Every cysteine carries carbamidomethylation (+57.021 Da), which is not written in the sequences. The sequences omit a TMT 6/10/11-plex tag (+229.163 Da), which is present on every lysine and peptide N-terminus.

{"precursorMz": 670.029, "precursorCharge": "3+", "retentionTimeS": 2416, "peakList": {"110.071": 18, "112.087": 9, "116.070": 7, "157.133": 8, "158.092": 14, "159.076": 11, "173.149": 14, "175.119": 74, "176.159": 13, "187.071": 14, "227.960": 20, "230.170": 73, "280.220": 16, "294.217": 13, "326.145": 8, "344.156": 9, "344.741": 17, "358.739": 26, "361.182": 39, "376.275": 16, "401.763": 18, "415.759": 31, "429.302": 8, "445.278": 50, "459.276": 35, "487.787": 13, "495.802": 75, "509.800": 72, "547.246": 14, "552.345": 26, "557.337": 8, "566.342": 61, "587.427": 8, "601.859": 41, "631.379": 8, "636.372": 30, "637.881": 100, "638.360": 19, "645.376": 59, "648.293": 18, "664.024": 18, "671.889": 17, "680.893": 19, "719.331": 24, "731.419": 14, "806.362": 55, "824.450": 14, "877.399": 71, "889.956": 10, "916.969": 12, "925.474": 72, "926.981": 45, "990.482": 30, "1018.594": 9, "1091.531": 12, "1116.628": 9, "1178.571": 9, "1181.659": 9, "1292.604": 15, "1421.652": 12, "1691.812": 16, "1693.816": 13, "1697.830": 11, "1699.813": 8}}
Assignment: KENSTLASATGEGER (99%)
Modifications: only the fixed ones; Molecular formula: C77[13C]8H144N22[15N]2O31; Monoisotopic mass: 2007.0638 Da; Bonds covered: 12 of 14; Precursor neutral mass: 2007.065 Da; Stretches of unproven order: G11-E12, G13-E14
Assigned peaks: 112.087 imm R-NH3, 158.092 y1-NH3, 159.076 int AS, 175.119 y1, 187.071 int GE, 230.170 cleaved tag, 294.217 b1 2+, 344.156 y3-NH3, 358.739 b2 2+, 361.182 y3, 415.759 b3 2+, 459.276 b4 2+, 509.800 b5 2+, 547.246 y5, 557.337 b6-H2O 2+, 566.342 b6 2+, 587.427 b1, 601.859 b7 2+, 636.372 b8-H2O 2+, 645.376 b8 2+, 648.293 y6, 664.024 p-H2O 3+, 671.889 b9-H2O 2+, 680.893 b9 2+, 719.331 y7, 731.419 b10 2+, 806.362 y8, 824.450 b12 2+, 877.399 y9, 990.482 y10, 1018.594 b5, 1091.531 y11, 1178.571 y12, 1292.604 y13, 1421.652 y14

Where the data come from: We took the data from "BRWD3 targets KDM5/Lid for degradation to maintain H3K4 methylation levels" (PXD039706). The sample is from Drosophila melanogaster. Sample details: material: embryos; time: 18-24 h after egg laying; extract: anti-HA immunoprecipitation; mixed conditions: BRWD3-HA IP and Oregon-R control IP, 3 replicates each. enzyme=trypsin. The instrument was Orbitrap Fusion, and the fragmentation method was HCD.